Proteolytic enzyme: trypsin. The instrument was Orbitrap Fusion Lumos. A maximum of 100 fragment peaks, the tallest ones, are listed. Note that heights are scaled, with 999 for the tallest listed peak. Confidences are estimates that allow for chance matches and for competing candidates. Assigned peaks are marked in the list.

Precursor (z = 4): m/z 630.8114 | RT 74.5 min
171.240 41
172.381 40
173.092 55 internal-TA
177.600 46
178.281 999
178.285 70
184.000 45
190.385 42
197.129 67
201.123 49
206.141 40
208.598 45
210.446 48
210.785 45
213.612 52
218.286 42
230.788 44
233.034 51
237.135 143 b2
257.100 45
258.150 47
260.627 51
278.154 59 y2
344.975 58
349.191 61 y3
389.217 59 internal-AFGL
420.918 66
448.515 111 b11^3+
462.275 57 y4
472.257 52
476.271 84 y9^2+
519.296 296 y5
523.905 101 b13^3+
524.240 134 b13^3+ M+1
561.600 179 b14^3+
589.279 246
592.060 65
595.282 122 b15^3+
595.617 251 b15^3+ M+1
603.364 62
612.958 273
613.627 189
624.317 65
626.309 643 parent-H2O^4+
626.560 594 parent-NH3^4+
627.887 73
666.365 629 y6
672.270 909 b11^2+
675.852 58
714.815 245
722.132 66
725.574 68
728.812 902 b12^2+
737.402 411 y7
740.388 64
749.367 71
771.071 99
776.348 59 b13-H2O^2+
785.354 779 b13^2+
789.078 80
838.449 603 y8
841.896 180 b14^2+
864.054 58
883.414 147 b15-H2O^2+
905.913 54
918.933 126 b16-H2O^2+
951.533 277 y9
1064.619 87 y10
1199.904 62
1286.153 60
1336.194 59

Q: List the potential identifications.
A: VHEAYHTEM[Oxidation]NDILLTAFGLAMK [almost certain]